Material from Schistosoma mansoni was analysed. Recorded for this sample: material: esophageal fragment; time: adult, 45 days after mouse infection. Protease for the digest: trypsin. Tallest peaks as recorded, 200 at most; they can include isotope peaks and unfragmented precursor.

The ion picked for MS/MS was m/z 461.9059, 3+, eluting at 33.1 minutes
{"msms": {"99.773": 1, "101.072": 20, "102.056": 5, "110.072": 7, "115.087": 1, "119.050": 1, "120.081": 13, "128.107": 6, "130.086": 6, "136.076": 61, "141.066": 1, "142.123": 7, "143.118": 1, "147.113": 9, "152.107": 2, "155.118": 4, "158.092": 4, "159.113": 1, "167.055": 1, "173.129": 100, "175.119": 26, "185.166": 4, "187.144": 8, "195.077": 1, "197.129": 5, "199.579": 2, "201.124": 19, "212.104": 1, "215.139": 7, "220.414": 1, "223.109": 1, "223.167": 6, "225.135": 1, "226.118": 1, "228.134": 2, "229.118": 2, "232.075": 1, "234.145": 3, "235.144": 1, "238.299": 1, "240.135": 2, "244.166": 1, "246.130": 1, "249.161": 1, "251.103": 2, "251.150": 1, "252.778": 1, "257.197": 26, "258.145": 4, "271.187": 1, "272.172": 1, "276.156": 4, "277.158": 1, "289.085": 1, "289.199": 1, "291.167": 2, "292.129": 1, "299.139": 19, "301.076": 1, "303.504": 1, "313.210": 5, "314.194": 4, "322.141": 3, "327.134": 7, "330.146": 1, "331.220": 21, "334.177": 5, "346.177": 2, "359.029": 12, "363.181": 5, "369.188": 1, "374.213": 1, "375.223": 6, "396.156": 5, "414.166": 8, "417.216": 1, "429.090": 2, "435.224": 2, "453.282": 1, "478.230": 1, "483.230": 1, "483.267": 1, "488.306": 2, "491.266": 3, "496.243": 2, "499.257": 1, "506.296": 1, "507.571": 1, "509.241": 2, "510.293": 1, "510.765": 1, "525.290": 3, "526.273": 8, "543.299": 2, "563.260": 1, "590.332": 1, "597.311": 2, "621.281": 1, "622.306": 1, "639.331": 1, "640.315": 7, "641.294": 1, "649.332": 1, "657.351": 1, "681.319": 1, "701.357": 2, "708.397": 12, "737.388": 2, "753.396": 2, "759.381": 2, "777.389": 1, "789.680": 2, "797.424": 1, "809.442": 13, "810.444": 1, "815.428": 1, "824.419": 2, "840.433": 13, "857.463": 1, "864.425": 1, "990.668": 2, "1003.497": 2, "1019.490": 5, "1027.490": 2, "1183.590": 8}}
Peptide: TVYYSINPDRR
ID confidence: very strong, 99%
Mods: none | Formula: C61H94N18O19 | Error: +1.2 ppm | Matched intensity: 54% | Cleavages seen: 6 of 10 | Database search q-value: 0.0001 | Measured neutral mass: 1382.696 Da
What each peak is: imm. Y (136.076); y1-NH3 (158.092); a2 (173.129); y1 (175.119); b2 (201.124); internal NP (212.104); internal YS-CO (223.109); internal IN (228.134); internal YS (251.103); internal YY-CO (299.139); y2-H2O (313.210); y2-NH3 (314.194); internal YY (327.134); y2 (331.220); b3-H2O (346.177); internal PDR (369.188); internal YYS-H2O (396.156); internal YYS (414.166); internal YSIN (478.230); internal NPDR (483.230); b4-H2O (509.241); y8^2 (510.765); y4-H2O (525.290); y4-NH3 (526.273); y4 (543.299); y5-H2O (639.331); y5-NH3 (640.315); y6-NH3 (753.396); y7-NH3 (840.433); y7 (857.463); y8-NH3 (1003.497); y9 (1183.590)
Probably mixed in: ITGYLVEK [z=2] - y1 (147.113); b2 (215.139); y2 (276.156); y3 (375.223); b4 (435.224); y4 (488.306); y6 (708.397); y7 (809.442)